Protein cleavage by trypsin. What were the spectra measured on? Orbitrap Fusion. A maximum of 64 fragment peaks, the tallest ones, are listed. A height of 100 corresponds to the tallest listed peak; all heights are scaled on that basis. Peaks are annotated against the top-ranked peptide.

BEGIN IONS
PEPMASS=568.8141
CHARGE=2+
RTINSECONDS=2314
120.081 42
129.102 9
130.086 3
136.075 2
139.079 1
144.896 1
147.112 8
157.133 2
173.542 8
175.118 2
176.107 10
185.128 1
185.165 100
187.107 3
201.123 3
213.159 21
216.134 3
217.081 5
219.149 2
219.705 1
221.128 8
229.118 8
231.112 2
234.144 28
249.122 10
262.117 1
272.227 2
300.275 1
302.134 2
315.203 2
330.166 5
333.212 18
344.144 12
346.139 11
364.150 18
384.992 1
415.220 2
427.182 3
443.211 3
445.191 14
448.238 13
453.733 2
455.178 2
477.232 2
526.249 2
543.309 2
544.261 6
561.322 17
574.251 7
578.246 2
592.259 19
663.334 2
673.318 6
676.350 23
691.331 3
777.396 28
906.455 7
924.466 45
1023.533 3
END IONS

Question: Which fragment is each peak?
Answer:
y1 +K 147.112
y2 +S 234.144
y3 +V 333.212
y4 +D 448.238
y5 +L 561.322
y6 +D 676.350
y7 +T 777.396
y8 +F 924.466
y9 +V 1023.533
b2 +LV 213.159
y1-18 129.102
y1-17 130.086
y2-18 216.134
y3-18 315.203
y5-18 543.309
y6-17^2 330.166
y8-18 906.455
y8-18^2 453.733
a2 185.165
internal VS 187.107
internal DL-28 201.123
internal TD 217.081
internal FT-28 221.128
internal DL 229.118
internal FT-18 231.112
internal FT 249.122
internal DVS 302.134
internal DLD 344.144
internal FTD-18 346.139
internal FTD 364.150
internal LDVS 415.220
internal DLDV 443.211
internal TDLD 445.191
internal FTDL 477.232
F immonium 120.081

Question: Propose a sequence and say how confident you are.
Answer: LVFTDLDVSK, secure, 99%